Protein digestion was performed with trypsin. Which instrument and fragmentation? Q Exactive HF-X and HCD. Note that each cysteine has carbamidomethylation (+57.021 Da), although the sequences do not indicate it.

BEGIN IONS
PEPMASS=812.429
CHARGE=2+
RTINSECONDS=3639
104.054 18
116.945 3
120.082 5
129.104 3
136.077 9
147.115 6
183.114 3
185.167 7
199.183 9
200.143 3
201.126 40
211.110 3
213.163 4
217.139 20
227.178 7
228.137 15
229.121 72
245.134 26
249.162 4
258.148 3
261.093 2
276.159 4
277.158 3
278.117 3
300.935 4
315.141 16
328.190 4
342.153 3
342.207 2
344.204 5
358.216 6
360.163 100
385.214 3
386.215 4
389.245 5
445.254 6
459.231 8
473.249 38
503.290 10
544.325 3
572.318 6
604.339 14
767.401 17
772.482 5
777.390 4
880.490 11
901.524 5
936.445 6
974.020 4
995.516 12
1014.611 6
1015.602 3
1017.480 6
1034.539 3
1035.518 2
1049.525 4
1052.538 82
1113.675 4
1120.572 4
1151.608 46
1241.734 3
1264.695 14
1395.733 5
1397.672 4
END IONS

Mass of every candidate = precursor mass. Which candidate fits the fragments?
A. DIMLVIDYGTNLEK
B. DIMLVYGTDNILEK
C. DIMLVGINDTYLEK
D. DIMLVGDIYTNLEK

Final answer: D, DIMLVGDIYTNLEK. The number of matched b and y ions is 13 for A, 11 for B, 12 for C and 16 for D.

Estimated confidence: 0.99
Peak identities: 360.163: b_3, 1052.538: y_9, 229.121: b_2, 1151.608: y_10, 201.126: a_2, 473.249: b_4, 245.134: internal IM, 217.139: internal IM-CO, 104.054: Imm-M, 767.401: y_6, 604.339: y_5, 1264.695: y_11, 995.516: y_8, 880.490: y_7, 503.290: y_4, 136.077: Imm-Y, 185.167: internal LV-CO, 572.318: b_5, 445.254: a_4, 147.115: y_1, 1395.733: y_12, 389.245: y_3, 344.204: internal MLV, 276.159: y_2, 249.162: internal IY-CO, 213.163: internal LV, 277.158: internal IY, 385.214: internal LVGD, 129.104: y_1-H2O, 544.325: a_5, 258.148: y_2-H2O, 342.153: b_3-H2O, 211.110: b_2-H2O, 1035.518: y_9-NH3
Likely co-fragmented peptide: INMEYNDEAIQVLEGLEAVRK/3 at m/z 812.09, with 228.137: b_2, 772.482: y_7, 901.524: y_8, 1014.611: y_9, 1113.675: y_10, 1241.734: y_11